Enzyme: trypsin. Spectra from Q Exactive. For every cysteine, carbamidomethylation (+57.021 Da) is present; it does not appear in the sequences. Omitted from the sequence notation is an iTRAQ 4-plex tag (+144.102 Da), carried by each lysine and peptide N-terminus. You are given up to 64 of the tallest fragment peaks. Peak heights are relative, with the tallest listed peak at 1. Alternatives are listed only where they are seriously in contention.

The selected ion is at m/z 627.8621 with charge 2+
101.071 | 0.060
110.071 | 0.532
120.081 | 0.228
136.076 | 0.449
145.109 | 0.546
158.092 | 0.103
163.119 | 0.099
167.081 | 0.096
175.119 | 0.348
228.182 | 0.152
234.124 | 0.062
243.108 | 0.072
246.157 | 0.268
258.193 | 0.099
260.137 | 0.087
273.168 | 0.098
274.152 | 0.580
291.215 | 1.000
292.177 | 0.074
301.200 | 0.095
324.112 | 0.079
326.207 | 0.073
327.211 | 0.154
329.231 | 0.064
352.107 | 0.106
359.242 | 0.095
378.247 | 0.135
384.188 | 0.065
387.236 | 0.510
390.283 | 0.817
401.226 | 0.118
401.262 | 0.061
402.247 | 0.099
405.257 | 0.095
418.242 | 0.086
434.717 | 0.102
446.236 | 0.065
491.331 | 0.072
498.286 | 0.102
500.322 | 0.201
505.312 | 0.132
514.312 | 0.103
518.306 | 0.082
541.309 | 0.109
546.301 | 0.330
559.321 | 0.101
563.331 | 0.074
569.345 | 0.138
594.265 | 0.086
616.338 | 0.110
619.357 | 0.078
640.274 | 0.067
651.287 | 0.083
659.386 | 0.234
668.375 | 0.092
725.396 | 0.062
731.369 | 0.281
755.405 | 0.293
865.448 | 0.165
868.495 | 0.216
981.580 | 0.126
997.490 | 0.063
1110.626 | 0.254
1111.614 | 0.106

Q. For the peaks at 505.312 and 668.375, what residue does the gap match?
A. The residue matching the gap of 163.063 is tyrosine (Y), residue mass 163.063.

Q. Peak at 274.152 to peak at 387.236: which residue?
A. The spacing comes out at 113.084. That corresponds to leucine or isoleucine (L/I), residue mass 113.084.

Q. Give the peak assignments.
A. 291.215 y1+; 390.283 y2+; 505.312 y3+; 668.375 y4+; 755.405 y5+; 868.495 y6+; 981.580 y7+; 274.152 b1+; 387.236 b2+; 500.322 b3+; 865.448 b6+; 569.345 b4-H2O+; 246.157 a1+; 359.242 a2+; 619.357 parent-NH3++; 136.076 imm(Y); 145.109 cleaved tag

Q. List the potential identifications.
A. EIISYDVK (prob. 99%)